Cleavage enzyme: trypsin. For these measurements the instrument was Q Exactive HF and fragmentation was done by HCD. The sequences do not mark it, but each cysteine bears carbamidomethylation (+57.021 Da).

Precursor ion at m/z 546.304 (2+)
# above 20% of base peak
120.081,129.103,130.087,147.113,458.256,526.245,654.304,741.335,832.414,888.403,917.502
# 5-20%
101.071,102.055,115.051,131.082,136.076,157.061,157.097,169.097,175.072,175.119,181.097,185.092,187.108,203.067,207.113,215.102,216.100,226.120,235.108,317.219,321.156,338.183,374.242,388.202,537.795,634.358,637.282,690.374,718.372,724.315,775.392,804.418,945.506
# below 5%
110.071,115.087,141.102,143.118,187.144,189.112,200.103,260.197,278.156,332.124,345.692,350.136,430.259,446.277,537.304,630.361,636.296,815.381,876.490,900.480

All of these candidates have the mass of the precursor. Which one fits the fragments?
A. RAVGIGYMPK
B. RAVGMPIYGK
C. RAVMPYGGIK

It's C: RAVMPYGGIK. Count of matched b and y ions: 2 for A, 2 for B and 13 for C.

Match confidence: 99%
Interpreted peaks:
ion	m/z
y1-H2O+	129.103
y1-NH3+	130.087
Y immonium	136.076
y1+	147.113
y2+	260.197
b5++	278.156
y3+	317.219
y4+	374.242
b7++	388.202
a4+	430.259
b4+	458.256
y5+	537.304
p-NH3++	537.795
y6+	634.358
a6+	690.374
b6+	718.372
b7+	775.392
a8+	804.418
b8-NH3+	815.381
b8+	832.414
a9+	917.502
b9+	945.506